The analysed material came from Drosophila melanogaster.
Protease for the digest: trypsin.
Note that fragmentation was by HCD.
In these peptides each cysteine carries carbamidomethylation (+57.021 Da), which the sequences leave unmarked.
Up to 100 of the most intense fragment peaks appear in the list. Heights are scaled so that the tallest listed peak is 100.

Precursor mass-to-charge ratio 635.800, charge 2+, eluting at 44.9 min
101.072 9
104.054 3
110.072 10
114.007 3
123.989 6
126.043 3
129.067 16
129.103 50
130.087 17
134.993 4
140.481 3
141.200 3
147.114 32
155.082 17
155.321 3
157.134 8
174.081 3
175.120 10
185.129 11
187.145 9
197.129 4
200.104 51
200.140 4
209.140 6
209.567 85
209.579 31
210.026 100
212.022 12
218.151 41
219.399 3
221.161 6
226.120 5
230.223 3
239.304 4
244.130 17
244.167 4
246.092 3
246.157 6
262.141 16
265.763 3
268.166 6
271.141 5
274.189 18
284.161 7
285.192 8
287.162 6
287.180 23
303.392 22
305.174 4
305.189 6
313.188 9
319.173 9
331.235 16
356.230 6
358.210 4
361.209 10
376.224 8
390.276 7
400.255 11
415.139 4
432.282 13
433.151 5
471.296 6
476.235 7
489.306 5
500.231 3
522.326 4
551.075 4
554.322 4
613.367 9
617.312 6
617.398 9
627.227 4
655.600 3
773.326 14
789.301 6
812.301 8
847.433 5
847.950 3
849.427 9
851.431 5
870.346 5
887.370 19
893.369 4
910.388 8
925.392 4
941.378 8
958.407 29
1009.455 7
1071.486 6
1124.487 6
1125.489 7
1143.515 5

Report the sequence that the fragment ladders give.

Converting the precursor at m/z 635.800 (2+) to neutral mass gives 1269.585 Da.

Here is the y series, read from the C-terminus and starting from water plus a proton (19.018):
y1 147.114: +128.096 = K
y2 262.141: +115.027 = D
y3 361.209: +99.068 = V
y4 476.235: +115.026 = D
y6 773.326: +297.091 = a gap, perhaps C(+57.02) + H
y7 887.370: +114.044 = N
y8 958.407: +71.037 = A
y9 1071.486: +113.079 = L/I
The whole peptide (MH+) lies 199.11 above the last y ion, matching a gap, perhaps A + Q

Beginning at a proton (1.007), read the b ions from the N-terminus:
b? 129.067: +128.060 = a gap, perhaps Q, or A + G
b? 200.104: +71.037 = A
b? 313.188: +113.084 = L/I
b? 910.388: +597.200 = an unresolved gap
b? 1009.455: +99.067 = V
b? 1124.487: +115.032 = D
From the last b ion to the whole peptide (MH+ - H2O): 128.10 = K

Reading, N- to C-terminus: (128.060 Da)ALAN(297.091 Da)DVDK (unresolved stretches are given as masses). L is written for L/I.

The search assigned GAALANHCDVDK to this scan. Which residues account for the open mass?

128.060: GA, 128.059 by calculation
297.091: HC[Carbamidomethyl], 297.090 by calculation
Peptide mass: 1269.577 Da (calculated).

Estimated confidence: 99%
Identified fragments:
- 147.114: y1
- 262.141: y2
- 361.209: y3
- 476.235: y4
- 773.326: y6
- 887.370: y7
- 958.407: y8
- 1071.486: y9
- 129.067: b2
- 200.104: b3
- 313.188: b4
- 910.388: b9
- 1009.455: b10
- 1124.487: b11
- 129.103: y1-18
- 130.087: y1-17
- 244.130: y2-18
- 870.346: y7-17
- 941.378: y8-17
- 617.312: b7-18
- 893.369: b9-17
- 101.072: a2
- 285.192: a4
- 110.072: immonium H
- 1125.489: b11 isotope